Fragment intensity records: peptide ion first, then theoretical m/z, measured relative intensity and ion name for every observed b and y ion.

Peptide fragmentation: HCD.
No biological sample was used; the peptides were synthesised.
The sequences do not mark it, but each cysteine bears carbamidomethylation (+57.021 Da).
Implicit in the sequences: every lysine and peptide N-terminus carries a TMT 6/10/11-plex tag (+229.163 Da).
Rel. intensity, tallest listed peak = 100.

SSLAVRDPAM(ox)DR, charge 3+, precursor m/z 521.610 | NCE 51
175.119 100 y1
290.146 15 y2
317.202 19 b1
404.234 60 b2
422.266 10 b6^2+
479.780 23 b7^2+
517.318 63 b3
528.306 3 b8^2+
563.825 2 b9^2+
588.355 70 b4
605.271 2 y5
687.424 15 b5

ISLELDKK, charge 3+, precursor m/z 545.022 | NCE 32
343.254 23 b1
367.270 100 y2^2+
376.276 7 y1
424.784 7 y3^2+
430.286 9 b2
481.326 28 y4^2+
543.370 6 b3
545.847 12 y5^2+
602.389 10 y6^2+
629.395 3 b7^2+
645.905 59 y7^2+
672.413 17 b4
785.497 3 b5
848.561 3 y3
900.524 41 b6

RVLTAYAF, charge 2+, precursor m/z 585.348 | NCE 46
166.086 100 y1
237.123 18 y2
350.239 33 b4^2+
385.758 21 b5^2+
386.271 41 b1
485.340 11 b2
598.424 11 b3
699.471 48 b4
770.509 41 b5
933.572 8 b6

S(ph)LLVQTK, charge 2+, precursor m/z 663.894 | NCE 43
376.276 100 y1
397.169 51 b1
477.323 98 y2
510.253 6 b2
605.382 84 y3
623.337 12 b3
704.450 50 y4
722.405 4 b4
817.534 17 y5
930.619 8 y6

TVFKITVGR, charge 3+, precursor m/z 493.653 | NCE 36
175.119 41 y1
232.140 7 y2
331.218 21 b1
430.286 18 b2
432.257 14 y4
451.803 6 y6^2+
467.810 75 b4^2+
524.352 39 b5^2+
525.337 23 y7^2+
545.341 17 y5
574.871 100 y8^2+
577.355 10 b3
624.410 18 b7^2+
652.921 40 b8^2+
902.598 3 y6
1049.667 7 y7

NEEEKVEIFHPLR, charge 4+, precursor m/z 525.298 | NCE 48
175.119 74 y1
193.132 6 y3^2+
261.661 7 y4^2+
288.203 16 y2
344.213 18 b1
385.256 100 y3
473.256 31 b2
522.315 22 y4
544.803 78 b5^2+
594.337 33 b6^2+
602.298 25 b3
658.859 64 b7^2+
669.383 14 y5
715.401 6 b8^2+
731.341 15 b4
782.467 5 y6
911.510 4 y7
1010.578 2 y8
1088.599 1 b5

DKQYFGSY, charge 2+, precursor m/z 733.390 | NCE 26
182.081 8 y1
269.113 8 y2
326.135 3 y3
345.197 42 b1
473.203 4 y4
497.292 66 b4^2+
570.826 100 b5^2+
599.337 68 b6^2+
636.266 2 y5
642.853 96 b7^2+
830.514 8 b3
993.577 7 b4
1121.583 22 y7
1197.667 3 b6

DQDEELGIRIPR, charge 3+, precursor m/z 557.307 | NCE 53
175.119 76 y1
193.132 1 y3^2+
272.172 63 y2
327.724 2 y5^2+
345.197 70 b1
356.235 4 y6^2+
385.256 18 y3
412.777 8 y7^2+
473.256 37 b2
477.298 2 y8^2+
541.357 2 y4
541.819 2 y9^2+
588.283 100 b3
654.441 2 y5
717.325 22 b4
846.368 10 b5
959.452 1 b6
1016.473 1 b7

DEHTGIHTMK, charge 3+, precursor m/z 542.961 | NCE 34
306.153 5 b3^2+
345.197 11 b1
356.677 10 b4^2+
373.215 45 y4^2+
376.276 29 y1
385.188 40 b5^2+
429.757 3 y5^2+
441.730 14 b6^2+
458.268 5 y6^2+
474.240 15 b2
507.316 58 y2
508.792 9 y7^2+
510.259 30 b7^2+
560.783 8 b8^2+
608.364 100 y3
611.299 16 b3
626.303 3 b9^2+
712.346 6 b4
745.423 23 y4
769.368 29 b5
882.452 39 b6

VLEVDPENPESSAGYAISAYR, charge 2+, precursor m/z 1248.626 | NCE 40
175.119 30 y1
329.239 92 b1
338.182 3 y2
409.219 5 y3
442.323 51 b2
496.251 10 y4
571.365 100 b3
609.336 3 y5
670.434 23 b4
680.373 8 y6
785.461 96 b5
843.436 3 y7
900.457 9 y8
971.495 8 y9
1011.556 12 b7
1058.526 7 y10
1125.599 11 b8
1145.559 22 y11
1371.654 29 y13
1485.697 15 y14
1614.740 3 y15
1711.792 57 y16
1826.819 3 y17